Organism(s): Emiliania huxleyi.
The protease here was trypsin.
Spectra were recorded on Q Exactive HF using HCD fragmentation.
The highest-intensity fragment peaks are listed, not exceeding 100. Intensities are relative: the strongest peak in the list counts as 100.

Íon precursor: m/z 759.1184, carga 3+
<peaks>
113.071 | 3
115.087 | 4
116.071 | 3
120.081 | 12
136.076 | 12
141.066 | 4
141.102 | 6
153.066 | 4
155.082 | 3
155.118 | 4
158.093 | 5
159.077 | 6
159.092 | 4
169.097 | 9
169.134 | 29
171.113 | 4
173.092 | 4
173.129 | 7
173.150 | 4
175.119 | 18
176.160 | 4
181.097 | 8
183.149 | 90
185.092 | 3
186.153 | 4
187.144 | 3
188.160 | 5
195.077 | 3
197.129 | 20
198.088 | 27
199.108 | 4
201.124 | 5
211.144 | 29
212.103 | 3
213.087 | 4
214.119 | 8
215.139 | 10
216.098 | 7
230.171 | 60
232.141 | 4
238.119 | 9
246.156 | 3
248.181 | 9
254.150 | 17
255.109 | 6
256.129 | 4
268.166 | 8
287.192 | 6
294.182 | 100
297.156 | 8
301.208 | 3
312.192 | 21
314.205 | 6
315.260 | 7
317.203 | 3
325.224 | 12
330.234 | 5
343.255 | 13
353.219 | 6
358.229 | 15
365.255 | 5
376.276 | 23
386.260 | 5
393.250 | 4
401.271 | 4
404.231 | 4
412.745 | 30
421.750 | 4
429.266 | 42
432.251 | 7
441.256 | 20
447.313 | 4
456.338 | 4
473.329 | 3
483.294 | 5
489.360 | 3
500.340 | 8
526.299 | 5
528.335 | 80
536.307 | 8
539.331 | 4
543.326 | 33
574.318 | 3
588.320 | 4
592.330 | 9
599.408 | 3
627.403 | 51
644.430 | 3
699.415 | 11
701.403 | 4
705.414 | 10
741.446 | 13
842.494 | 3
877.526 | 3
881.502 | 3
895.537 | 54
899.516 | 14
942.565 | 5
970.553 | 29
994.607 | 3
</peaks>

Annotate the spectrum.
175.119: y1+, 232.141: y2+, 543.326: y5+, 699.415: y7+, 895.537: y9+, 994.607: y10+, 287.192: b1+, 358.229: b2+, 429.266: b3+, 528.335: b4+, 627.403: b5+, 741.446: b6+, 842.494: b7+, 899.516: b8+, 970.553: b9+, 158.093: y1-NH3+, 526.299: y5-NH3+, 877.526: y9-H2O+, 539.331: y11-H2O++, 881.502: b8-H2O+, 330.234: a2+, 401.271: a3+, 500.340: a4+, 599.408: a5+, 254.150: internal-PVG, 294.182: internal-PIT-H2O, 312.192: internal-PIT, 314.205: internal-ITV, 353.219: internal-VPVG, 230.171: intact tag

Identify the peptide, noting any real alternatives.
1) (tmt)-GAAVVNTGAPITVPVGVPTLGR: confident

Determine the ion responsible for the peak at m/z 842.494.
m/z 842.494 is identified as b7+, representing the first 7 residues (GAAVVNT), charge 1+.

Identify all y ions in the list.
y1, y2, y5, y7, y9 and y10.

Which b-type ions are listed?
b1, b2, b3, b4, b5, b6, b7, b8 and b9.